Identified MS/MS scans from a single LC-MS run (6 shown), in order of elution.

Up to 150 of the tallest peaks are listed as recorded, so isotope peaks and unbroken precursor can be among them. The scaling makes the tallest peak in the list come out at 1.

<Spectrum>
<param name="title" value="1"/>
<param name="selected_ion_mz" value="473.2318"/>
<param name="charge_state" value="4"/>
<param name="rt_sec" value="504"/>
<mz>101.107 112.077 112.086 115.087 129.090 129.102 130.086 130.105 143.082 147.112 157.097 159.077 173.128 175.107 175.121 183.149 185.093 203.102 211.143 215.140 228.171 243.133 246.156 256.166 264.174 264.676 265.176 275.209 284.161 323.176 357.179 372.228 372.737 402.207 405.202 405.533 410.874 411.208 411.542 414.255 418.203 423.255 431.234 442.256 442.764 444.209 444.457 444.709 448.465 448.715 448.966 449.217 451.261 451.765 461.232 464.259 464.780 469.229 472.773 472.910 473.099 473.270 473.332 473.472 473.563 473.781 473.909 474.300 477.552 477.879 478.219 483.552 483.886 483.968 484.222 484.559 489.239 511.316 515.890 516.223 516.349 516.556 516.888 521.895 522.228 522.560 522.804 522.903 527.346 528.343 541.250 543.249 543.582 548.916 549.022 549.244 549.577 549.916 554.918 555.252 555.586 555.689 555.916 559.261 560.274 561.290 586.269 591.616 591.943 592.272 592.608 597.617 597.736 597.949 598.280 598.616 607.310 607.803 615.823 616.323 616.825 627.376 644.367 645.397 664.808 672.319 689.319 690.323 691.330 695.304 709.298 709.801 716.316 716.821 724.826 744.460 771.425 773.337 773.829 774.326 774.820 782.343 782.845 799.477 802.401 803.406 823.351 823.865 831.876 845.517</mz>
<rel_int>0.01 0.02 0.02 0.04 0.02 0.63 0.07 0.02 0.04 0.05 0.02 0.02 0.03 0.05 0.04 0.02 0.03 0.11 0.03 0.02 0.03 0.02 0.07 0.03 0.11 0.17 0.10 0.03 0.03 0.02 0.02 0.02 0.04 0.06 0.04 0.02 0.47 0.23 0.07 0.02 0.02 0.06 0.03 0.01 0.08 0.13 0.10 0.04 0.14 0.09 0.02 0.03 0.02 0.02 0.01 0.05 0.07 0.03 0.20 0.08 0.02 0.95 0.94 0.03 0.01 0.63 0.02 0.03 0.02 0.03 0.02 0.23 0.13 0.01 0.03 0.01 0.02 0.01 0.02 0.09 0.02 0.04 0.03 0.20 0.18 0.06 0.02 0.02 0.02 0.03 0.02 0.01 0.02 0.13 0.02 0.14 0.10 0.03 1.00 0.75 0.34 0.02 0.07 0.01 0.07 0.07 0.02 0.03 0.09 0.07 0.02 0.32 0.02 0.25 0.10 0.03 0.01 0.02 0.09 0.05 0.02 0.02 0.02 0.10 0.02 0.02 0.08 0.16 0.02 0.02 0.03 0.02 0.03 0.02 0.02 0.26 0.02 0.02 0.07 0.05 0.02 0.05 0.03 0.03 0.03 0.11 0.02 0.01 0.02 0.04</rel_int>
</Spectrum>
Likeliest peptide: VKVDCDHYRERNEAR
Confidence: 0.99
Mods: none | Cleavages seen: 9 of 14
Assigned peaks:
m/z 175.121: y1
m/z 246.156: y2
m/z 489.239: y4
m/z 323.176: y5(2+)
m/z 410.874: y9(3+)
m/z 724.826: y11(2+)
m/z 483.552: y11(3+)
m/z 782.343: y12(2+)
m/z 521.895: y12(3+)
m/z 831.876: y13(2+)
m/z 554.918: y13(3+)
m/z 597.617: y14(3+)
m/z 448.465: y14(4+)
m/z 228.171: b2
m/z 548.916: b13(3+)
m/z 664.808: y10-NH3(2+)
m/z 716.316: y11-NH3(2+)
m/z 773.337: y12-H2O(2+)
m/z 773.829: y12-NH3(2+)
m/z 823.351: y13-NH3(2+)
m/z 211.143: b2-NH3
m/z 449.217: int YRE
m/z 586.269: int HYRE
m/z 101.107: imm. K
m/z 112.086: imm. R-NH3
m/z 411.208: y9(3+) 13C
m/z 411.542: y9(3+) 13C2
m/z 448.715: y14(4+) 13C
m/z 448.966: y14(4+) 13C2
m/z 483.886: y11(3+) 13C
m/z 484.222: y11(3+) 13C2
m/z 484.559: y11(3+) 13C3
m/z 522.228: y12(3+) 13C
m/z 522.560: y12(3+) 13C2
m/z 555.252: y13(3+) 13C
m/z 555.586: y13(3+) 13C2
m/z 555.916: y13(3+) 13C3
m/z 597.949: y14(3+) 13C
m/z 598.280: y14(3+) 13C2
m/z 598.616: y14(3+) 13C3
m/z 716.821: y11-NH3(2+) 13C
m/z 774.326: y12-NH3(2+) 13C
m/z 774.820: y12-NH3(2+) 13C2
m/z 782.845: y12(2+) 13C
Probably co-isolated: AALEEQQR [z=2] - b2 143.082, b3 256.166, y3 431.234, y5 689.319, y6 802.401

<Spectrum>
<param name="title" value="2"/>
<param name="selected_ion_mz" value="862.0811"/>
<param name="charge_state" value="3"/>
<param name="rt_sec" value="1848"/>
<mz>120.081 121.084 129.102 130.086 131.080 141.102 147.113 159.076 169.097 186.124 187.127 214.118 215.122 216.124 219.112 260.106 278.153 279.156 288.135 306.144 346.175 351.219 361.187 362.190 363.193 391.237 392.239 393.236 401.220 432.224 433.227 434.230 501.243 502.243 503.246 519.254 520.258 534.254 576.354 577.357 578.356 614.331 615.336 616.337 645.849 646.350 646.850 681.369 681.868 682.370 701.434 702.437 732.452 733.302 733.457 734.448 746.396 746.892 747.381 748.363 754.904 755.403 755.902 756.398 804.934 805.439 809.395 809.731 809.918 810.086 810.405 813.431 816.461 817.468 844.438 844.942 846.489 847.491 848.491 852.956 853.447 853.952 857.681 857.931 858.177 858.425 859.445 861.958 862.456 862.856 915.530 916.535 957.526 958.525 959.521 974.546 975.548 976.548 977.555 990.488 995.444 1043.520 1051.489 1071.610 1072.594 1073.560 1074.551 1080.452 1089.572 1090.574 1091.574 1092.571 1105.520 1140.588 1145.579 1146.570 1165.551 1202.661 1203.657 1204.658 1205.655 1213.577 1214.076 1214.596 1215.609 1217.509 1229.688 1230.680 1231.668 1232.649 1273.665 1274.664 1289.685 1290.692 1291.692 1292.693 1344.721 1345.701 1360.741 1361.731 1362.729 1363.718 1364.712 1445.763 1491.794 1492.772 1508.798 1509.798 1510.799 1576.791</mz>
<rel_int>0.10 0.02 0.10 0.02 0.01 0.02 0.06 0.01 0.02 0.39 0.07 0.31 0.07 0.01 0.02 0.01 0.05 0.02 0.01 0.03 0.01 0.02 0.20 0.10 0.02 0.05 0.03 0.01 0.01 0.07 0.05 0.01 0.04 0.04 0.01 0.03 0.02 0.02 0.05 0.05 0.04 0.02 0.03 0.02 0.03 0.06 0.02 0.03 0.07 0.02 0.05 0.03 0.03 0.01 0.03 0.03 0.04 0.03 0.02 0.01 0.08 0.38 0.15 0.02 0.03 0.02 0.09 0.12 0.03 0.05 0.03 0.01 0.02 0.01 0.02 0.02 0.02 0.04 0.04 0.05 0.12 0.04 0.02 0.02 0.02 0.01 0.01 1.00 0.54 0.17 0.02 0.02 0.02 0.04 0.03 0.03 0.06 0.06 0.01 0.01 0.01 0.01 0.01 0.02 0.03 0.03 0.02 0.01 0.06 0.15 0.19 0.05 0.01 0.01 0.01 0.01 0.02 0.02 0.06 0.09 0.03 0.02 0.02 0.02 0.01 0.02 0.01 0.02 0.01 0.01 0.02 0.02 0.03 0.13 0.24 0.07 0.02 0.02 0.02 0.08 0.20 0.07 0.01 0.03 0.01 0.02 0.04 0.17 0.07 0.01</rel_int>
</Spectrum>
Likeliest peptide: SAPGGFMTMKRDTDVMGLDNLEAK
Confidence: 0.90
Mods: none | Cleavages seen: 5 of 23 | From protein: Bifunctional purine biosynthesis protein PurH (purH, B2URE6)
Assigned peaks:
m/z 147.113: y1
m/z 859.445: y8
m/z 990.488: y9
m/z 1089.572: y10
m/z 1213.577: y22(2+)
m/z 159.076: b2
m/z 129.102: y1-H2O
m/z 130.086: y1-NH3
m/z 131.080: a2
m/z 120.081: imm. F
m/z 121.084: imm. F 13C
m/z 1214.076: y22(2+) 13C
Probably co-isolated: NVFASIDQNGVGKLMK [z=2] - b2 214.118, y2 278.153, b3 361.187, y3 391.237, b4 432.224, b5 519.254, y5 576.354, y8 846.489, y9 974.546, y11 1202.661, y12 1289.685

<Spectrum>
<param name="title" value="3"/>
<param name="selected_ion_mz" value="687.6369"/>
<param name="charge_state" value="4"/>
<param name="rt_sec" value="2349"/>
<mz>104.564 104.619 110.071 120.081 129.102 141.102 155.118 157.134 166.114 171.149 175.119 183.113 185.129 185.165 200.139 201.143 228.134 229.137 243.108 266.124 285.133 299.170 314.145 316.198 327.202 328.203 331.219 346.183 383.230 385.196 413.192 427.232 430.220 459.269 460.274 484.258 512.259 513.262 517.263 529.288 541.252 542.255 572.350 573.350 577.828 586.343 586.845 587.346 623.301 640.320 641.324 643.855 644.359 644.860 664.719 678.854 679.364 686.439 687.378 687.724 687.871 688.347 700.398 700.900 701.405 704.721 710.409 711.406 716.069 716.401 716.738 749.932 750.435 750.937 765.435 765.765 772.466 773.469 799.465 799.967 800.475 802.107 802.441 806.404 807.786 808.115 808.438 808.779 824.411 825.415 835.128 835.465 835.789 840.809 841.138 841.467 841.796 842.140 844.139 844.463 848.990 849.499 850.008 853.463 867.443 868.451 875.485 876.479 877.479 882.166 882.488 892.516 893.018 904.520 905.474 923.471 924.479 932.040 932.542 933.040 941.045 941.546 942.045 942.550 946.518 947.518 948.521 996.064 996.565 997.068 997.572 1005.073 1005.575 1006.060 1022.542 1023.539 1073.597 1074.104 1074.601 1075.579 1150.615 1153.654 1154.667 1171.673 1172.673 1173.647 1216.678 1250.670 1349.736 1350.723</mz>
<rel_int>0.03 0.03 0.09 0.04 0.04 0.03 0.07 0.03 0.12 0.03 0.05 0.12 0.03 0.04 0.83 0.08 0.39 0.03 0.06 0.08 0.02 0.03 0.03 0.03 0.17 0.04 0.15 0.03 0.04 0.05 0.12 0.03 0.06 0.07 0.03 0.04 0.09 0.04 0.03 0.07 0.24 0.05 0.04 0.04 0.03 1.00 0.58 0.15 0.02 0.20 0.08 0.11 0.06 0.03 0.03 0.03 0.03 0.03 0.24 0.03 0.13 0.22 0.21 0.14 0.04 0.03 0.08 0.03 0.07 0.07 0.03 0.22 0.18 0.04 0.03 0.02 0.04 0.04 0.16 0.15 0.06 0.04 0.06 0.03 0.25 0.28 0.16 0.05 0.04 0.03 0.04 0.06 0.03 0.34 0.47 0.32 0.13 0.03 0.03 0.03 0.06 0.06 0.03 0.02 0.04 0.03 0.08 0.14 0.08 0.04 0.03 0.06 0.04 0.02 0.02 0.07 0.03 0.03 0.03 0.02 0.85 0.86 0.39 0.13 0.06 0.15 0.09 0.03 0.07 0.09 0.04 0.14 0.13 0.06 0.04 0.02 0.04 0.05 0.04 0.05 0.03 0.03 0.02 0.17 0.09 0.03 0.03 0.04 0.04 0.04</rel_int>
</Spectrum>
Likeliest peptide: NLVGAFHQPSVVVIDPTTLVTLDRR
Confidence: 0.99
Mods: none | Cleavages seen: 13 of 24 | From protein: 3-dehydroquinate synthase (aroB, B2URF8)
Assigned peaks:
m/z 175.119: y1
m/z 331.219: y2
m/z 166.114: y2(2+)
m/z 1171.673: y10
m/z 586.343: y10(2+)
m/z 643.855: y11(2+)
m/z 700.398: y12(2+)
m/z 749.932: y13(2+)
m/z 799.465: y14(2+)
m/z 892.516: y16(2+)
m/z 941.045: y17(2+)
m/z 1005.073: y18(2+)
m/z 1073.597: y19(2+)
m/z 716.069: y19(3+)
m/z 807.786: y22(3+)
m/z 840.809: y23(3+)
m/z 228.134: b2
m/z 327.202: b3
m/z 867.443: b8
m/z 577.828: y10-NH3(2+)
m/z 932.040: y17-H2O(2+)
m/z 996.064: y18-H2O(2+)
m/z 996.565: y18-NH3(2+)
m/z 1173.647: y21-H2O(2+)
m/z 517.263: b10-H2O(2+)
m/z 200.139: a2
m/z 266.124: int HQ
m/z 285.133: int FH
m/z 383.230: int PSVV
m/z 413.192: int FHQ
m/z 110.071: imm. H
m/z 120.081: imm. F
m/z 201.143: a2 13C
m/z 229.137: b2 13C
m/z 328.203: b3 13C
m/z 586.845: y10(2+) 13C
m/z 587.346: y10(2+) 13C2
m/z 644.359: y11(2+) 13C
m/z 644.860: y11(2+) 13C2
m/z 700.900: y12(2+) 13C
m/z 701.405: y12(2+) 13C2
m/z 716.401: y19(3+) 13C
m/z 716.738: y19(3+) 13C2
m/z 750.435: y13(2+) 13C
m/z 750.937: y13(2+) 13C2
m/z 799.967: y14(2+) 13C
m/z 800.475: y14(2+) 13C2
m/z 808.115: y22(3+) 13C
m/z 841.138: y23(3+) 13C
m/z 841.467: y23(3+) 13C2
m/z 841.796: y23(3+) 13C3
m/z 868.451: b8 13C
m/z 893.018: y16(2+) 13C
m/z 932.542: y17-H2O(2+) 13C
m/z 933.040: y17-H2O(2+) 13C2
m/z 941.546: y17(2+) 13C
m/z 942.045: y17(2+) 13C2
m/z 942.550: y17(2+) 13C3
m/z 997.068: y18-NH3(2+) 13C
m/z 997.572: y18-NH3(2+) 13C2
m/z 1005.575: y18(2+) 13C
m/z 1074.104: y19(2+) 13C
m/z 1074.601: y19(2+) 13C2
m/z 1172.673: y10 13C

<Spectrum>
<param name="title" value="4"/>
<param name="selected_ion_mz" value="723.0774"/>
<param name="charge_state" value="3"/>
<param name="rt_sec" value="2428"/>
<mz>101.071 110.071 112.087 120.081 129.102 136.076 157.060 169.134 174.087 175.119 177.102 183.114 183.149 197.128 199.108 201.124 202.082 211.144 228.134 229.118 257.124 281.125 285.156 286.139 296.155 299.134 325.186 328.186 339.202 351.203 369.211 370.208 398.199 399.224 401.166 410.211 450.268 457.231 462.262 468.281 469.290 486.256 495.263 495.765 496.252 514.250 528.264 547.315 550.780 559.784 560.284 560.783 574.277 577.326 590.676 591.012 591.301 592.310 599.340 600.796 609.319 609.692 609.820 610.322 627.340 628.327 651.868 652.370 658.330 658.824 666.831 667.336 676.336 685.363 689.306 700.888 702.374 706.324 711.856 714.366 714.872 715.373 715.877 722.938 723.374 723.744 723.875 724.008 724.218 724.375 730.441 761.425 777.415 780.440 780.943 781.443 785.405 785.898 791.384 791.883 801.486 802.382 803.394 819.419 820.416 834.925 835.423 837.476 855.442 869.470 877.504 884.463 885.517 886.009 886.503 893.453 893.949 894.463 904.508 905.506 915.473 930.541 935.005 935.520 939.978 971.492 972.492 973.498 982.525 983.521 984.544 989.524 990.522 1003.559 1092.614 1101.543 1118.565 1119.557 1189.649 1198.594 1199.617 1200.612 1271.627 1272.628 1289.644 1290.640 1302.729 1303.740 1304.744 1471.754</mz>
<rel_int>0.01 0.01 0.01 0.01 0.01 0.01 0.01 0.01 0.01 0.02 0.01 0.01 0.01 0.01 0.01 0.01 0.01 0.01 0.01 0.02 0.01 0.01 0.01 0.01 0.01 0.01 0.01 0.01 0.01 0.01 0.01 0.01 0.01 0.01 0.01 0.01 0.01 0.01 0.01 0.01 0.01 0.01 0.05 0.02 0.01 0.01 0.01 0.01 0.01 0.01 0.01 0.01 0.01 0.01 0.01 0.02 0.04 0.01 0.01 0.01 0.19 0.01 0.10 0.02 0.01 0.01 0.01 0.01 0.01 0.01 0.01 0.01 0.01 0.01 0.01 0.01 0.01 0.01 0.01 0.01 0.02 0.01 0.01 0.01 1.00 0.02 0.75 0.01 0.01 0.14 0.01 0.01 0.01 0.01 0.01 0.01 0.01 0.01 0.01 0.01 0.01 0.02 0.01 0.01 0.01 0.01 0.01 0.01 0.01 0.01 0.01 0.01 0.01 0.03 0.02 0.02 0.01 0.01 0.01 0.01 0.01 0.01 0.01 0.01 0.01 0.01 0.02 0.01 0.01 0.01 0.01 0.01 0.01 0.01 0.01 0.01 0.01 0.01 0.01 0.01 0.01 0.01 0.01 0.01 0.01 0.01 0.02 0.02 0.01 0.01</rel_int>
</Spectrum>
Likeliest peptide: NSPVPIGTVPIYQALEKVGGK
Confidence: 0.90
Mods: none | Cleavages seen: 10 of 20 | From protein: Phosphomethylpyrimidine synthase (thiC, B2UN46)
Assigned peaks:
m/z 730.441: y7
m/z 801.486: y8
m/z 1092.614: y10
m/z 1302.729: y12
m/z 651.868: y12(2+)
m/z 780.440: y15(2+)
m/z 885.517: y17(2+)
m/z 202.082: b2
m/z 299.134: b3
m/z 398.199: b4
m/z 495.263: b5
m/z 904.508: b17(2+)
m/z 129.102: y1-H2O
m/z 599.340: y6-H2O
m/z 281.125: b3-H2O
m/z 174.087: a2
m/z 370.208: a4
m/z 101.071: imm. Q
m/z 136.076: imm. Y
m/z 652.370: y12(2+) 13C
m/z 780.943: y15(2+) 13C
m/z 781.443: y15(2+) 13C2
m/z 1303.740: y12 13C
m/z 1304.744: y12 13C2
Probably co-isolated: LDVEGILDEMRR [z=2] - y1 175.119, b2 229.118, b3 328.186, b4 457.231, y3 462.262, b5 514.250, y4 591.301, y6 819.419, b8 855.442, y8 989.524, y9 1118.565, b11 1271.627

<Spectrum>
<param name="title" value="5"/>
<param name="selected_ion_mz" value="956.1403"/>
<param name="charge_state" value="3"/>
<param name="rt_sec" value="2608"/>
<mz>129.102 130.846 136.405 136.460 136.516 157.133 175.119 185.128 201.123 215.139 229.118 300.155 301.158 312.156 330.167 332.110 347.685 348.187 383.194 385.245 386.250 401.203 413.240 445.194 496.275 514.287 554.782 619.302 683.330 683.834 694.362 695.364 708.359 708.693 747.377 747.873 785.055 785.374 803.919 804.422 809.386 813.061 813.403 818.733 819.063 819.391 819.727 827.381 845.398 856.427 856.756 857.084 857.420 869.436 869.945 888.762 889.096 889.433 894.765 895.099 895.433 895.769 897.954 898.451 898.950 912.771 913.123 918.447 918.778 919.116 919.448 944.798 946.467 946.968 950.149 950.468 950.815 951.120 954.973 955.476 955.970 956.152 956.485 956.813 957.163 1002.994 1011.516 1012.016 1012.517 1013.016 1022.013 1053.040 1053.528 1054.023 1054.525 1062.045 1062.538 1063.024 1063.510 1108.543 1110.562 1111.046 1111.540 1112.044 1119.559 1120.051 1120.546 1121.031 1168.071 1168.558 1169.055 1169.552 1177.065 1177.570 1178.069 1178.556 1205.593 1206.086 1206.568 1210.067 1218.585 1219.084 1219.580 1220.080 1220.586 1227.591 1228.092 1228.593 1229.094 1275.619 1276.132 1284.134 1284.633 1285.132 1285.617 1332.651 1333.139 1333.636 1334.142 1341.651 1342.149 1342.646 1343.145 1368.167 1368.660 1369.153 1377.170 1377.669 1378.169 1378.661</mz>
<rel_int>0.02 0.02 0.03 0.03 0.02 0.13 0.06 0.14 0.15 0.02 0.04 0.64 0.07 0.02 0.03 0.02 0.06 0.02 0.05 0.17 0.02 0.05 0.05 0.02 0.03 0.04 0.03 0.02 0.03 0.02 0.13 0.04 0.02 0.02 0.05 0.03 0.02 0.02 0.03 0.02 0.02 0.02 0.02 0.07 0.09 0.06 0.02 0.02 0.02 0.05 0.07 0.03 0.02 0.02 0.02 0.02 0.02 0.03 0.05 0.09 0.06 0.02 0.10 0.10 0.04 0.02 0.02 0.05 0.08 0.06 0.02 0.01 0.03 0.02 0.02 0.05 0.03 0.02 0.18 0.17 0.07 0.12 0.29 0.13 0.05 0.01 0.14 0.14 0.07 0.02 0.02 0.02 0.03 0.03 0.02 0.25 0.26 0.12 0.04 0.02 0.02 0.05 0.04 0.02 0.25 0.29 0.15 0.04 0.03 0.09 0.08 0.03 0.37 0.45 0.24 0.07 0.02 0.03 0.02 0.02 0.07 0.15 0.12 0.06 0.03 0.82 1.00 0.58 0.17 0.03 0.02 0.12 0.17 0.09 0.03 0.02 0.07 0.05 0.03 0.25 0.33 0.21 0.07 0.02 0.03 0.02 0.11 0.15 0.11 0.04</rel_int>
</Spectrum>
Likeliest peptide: IADITDDTLNGMIKQEWLDSFRER
Confidence: 0.99
Mods: none | Cleavages seen: 18 of 23 | From protein: Pyruvate flavodoxin/ferredoxin oxidoreductase domain protein (Amuc_0799, B2UQ98)
Assigned peaks:
m/z 175.119: y1
m/z 694.362: y5
m/z 347.685: y5(2+)
m/z 809.386: y6
m/z 1108.543: y8
m/z 554.782: y8(2+)
m/z 619.302: y9(2+)
m/z 683.330: y10(2+)
m/z 747.377: y11(2+)
m/z 803.919: y12(2+)
m/z 869.436: y13(2+)
m/z 897.954: y14(2+)
m/z 1011.516: y16(2+)
m/z 1062.045: y17(2+)
m/z 1119.559: y18(2+)
m/z 1177.065: y19(2+)
m/z 1227.591: y20(2+)
m/z 1284.134: y21(2+)
m/z 856.427: y21(3+)
m/z 1341.651: y22(2+)
m/z 894.765: y22(3+)
m/z 1377.170: y23(2+)
m/z 918.447: y23(3+)
m/z 185.128: b2
m/z 300.155: b3
m/z 413.240: b4
m/z 514.287: b5
m/z 845.398: b8
m/z 946.467: y15-NH3(2+)
m/z 1002.994: y16-NH3(2+)
m/z 1053.040: y17-H2O(2+)
m/z 1053.528: y17-NH3(2+)
m/z 1110.562: y18-H2O(2+)
m/z 1111.046: y18-NH3(2+)
m/z 1168.071: y19-H2O(2+)
m/z 1168.558: y19-NH3(2+)
m/z 1218.585: y20-H2O(2+)
m/z 1219.084: y20-NH3(2+)
m/z 1275.619: y21-NH3(2+)
m/z 1332.651: y22-H2O(2+)
m/z 1333.139: y22-NH3(2+)
m/z 1368.167: y23-H2O(2+)
m/z 496.275: b5-H2O
m/z 827.381: b8-H2O
m/z 157.133: a2
m/z 385.245: a4
m/z 950.149: prec-H2O(3+)
m/z 950.468: prec-NH3(3+)
m/z 201.123: int DI-CO
m/z 215.139: int IT
m/z 229.118: int DI
m/z 312.156: int DIT-H2O
m/z 330.167: int DIT
m/z 332.110: int TDD
m/z 401.203: int ADIT
m/z 445.194: int DITD
m/z 301.158: b3 13C
m/z 348.187: y5(2+) 13C
m/z 386.250: a4 13C
m/z 683.834: y10(2+) 13C
m/z 695.364: y5 13C
m/z 747.873: y11(2+) 13C
m/z 804.422: y12(2+) 13C
m/z 856.756: y21(3+) 13C
m/z 857.084: y21(3+) 13C2
m/z 857.420: y21(3+) 13C3
m/z 869.945: y13(2+) 13C
m/z 895.099: y22(3+) 13C
m/z 895.433: y22(3+) 13C2
m/z 895.769: y22(3+) 13C3
m/z 898.451: y14(2+) 13C
m/z 898.950: y14(2+) 13C2
m/z 918.778: y23(3+) 13C
m/z 919.116: y23(3+) 13C2
m/z 919.448: y23(3+) 13C3
m/z 946.968: y15-NH3(2+) 13C
m/z 1012.016: y16(2+) 13C
m/z 1012.517: y16(2+) 13C2
m/z 1013.016: y16(2+) 13C3
m/z 1054.023: y17-NH3(2+) 13C
m/z 1054.525: y17-NH3(2+) 13C2
m/z 1062.538: y17(2+) 13C
m/z 1111.540: y18-NH3(2+) 13C
m/z 1112.044: y18-NH3(2+) 13C2
m/z 1120.051: y18(2+) 13C
m/z 1120.546: y18(2+) 13C2
m/z 1169.055: y19-NH3(2+) 13C
m/z 1169.552: y19-NH3(2+) 13C2
m/z 1177.570: y19(2+) 13C
m/z 1178.069: y19(2+) 13C2
m/z 1219.580: y20-NH3(2+) 13C
m/z 1220.080: y20-NH3(2+) 13C2
m/z 1220.586: y20-NH3(2+) 13C3
m/z 1228.092: y20(2+) 13C
m/z 1228.593: y20(2+) 13C2
m/z 1229.094: y20(2+) 13C3
m/z 1284.633: y21(2+) 13C
m/z 1285.132: y21(2+) 13C2
m/z 1333.636: y22-NH3(2+) 13C
m/z 1334.142: y22-NH3(2+) 13C2
m/z 1342.149: y22(2+) 13C
m/z 1342.646: y22(2+) 13C2
m/z 1343.145: y22(2+) 13C3
m/z 1368.660: y23-H2O(2+) 13C
m/z 1369.153: y23-H2O(2+) 13C2
m/z 1377.669: y23(2+) 13C
m/z 1378.169: y23(2+) 13C2
m/z 1378.661: y23(2+) 13C3

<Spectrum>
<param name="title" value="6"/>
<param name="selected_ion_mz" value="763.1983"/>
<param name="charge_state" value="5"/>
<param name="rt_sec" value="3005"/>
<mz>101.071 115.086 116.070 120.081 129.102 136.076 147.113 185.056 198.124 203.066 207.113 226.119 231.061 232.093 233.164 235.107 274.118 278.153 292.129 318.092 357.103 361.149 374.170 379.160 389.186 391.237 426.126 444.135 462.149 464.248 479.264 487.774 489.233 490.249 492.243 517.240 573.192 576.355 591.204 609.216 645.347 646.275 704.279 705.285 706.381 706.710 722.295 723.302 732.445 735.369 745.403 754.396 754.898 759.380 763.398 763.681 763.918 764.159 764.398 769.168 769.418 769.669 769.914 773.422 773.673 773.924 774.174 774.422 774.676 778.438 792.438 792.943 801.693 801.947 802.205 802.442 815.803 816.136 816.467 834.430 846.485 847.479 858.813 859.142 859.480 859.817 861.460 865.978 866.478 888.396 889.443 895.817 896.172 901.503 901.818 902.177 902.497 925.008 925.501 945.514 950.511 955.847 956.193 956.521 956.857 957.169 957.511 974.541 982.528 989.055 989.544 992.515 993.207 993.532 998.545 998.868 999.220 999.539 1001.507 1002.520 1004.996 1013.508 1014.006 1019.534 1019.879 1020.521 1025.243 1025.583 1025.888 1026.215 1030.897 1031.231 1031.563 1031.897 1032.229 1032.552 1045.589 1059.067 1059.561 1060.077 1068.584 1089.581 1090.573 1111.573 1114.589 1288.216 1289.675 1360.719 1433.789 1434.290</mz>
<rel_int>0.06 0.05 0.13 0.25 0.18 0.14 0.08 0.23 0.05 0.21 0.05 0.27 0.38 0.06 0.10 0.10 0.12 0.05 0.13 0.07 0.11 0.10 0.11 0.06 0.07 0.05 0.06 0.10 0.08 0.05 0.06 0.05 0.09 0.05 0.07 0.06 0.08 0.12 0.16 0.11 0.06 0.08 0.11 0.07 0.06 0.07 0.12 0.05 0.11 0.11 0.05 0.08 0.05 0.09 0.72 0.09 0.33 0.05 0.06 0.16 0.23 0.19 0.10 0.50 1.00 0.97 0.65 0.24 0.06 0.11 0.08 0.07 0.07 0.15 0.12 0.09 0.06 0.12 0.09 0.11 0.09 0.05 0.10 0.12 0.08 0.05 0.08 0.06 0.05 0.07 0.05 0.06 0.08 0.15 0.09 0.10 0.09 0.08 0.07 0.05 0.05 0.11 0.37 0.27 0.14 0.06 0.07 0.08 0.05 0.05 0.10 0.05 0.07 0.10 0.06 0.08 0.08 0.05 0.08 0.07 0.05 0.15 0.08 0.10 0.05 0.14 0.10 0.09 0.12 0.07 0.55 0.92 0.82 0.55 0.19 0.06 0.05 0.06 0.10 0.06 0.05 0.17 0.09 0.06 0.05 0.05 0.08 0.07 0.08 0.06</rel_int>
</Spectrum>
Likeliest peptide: DDSGSFLPQYQELEIIKKNVFASIDQNGVGKLMK
Confidence: 0.99
Mods: none | Cleavages seen: 24 of 33 | From protein: Pyruvate, phosphate dikinase (Amuc_1974, B2UNS1)
Assigned peaks:
m/z 147.113: y1
m/z 278.153: y2
m/z 391.237: y3
m/z 576.355: y5
m/z 732.445: y7
m/z 846.485: y8
m/z 974.541: y9
m/z 487.774: y9(2+)
m/z 1089.581: y10
m/z 1289.675: y12
m/z 645.347: y12(2+)
m/z 1360.719: y13
m/z 754.396: y14(2+)
m/z 925.008: y17(2+)
m/z 989.055: y18(2+)
m/z 1045.589: y19(2+)
m/z 815.803: y22(3+)
m/z 858.813: y23(3+)
m/z 901.503: y24(3+)
m/z 955.847: y25(3+)
m/z 998.545: y26(3+)
m/z 1030.897: y27(3+)
m/z 1068.584: y28(3+)
m/z 231.061: b2
m/z 318.092: b3
m/z 462.149: b5
m/z 609.216: b6
m/z 722.295: b7
m/z 129.102: y1-H2O
m/z 479.264: y9-NH3(2+)
m/z 745.403: y14-H2O(2+)
m/z 357.103: b4-H2O
m/z 444.135: b5-H2O
m/z 591.204: b6-H2O
m/z 704.279: b7-H2O
m/z 203.066: a2
m/z 232.093: int SGS
m/z 274.118: int GSF-H2O
m/z 292.129: int GSF
m/z 379.160: int SGSF
m/z 517.240: int PQYQ
m/z 101.071: imm. Q
m/z 120.081: imm. F
m/z 136.076: imm. Y
m/z 705.285: b7-H2O 13C
m/z 723.302: b7 13C
m/z 754.898: y14(2+) 13C
m/z 816.136: y22(3+) 13C
m/z 816.467: y22(3+) 13C2
m/z 859.142: y23(3+) 13C
m/z 859.480: y23(3+) 13C2
m/z 859.817: y23(3+) 13C3
m/z 925.501: y17(2+) 13C
m/z 1031.231: y27(3+) 13C
m/z 1031.563: y27(3+) 13C2
m/z 1031.897: y27(3+) 13C3

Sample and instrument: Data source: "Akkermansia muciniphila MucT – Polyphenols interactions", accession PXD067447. Derived from Akkermansia muciniphila ATCC BAA-835. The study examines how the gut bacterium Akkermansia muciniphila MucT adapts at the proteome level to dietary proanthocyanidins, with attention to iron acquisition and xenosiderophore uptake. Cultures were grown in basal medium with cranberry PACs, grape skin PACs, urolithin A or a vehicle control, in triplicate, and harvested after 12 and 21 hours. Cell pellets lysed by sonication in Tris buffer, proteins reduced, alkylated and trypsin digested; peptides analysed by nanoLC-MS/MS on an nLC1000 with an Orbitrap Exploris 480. Sample details: strain: MucT (ATCC BAA-835); material: cells; medium: basal medium; treatment: vehicle control; time: 12 h. Enzyme used for proteolysis: trypsin. Mass spectrometer Orbitrap Exploris 480, fragmentation HCD.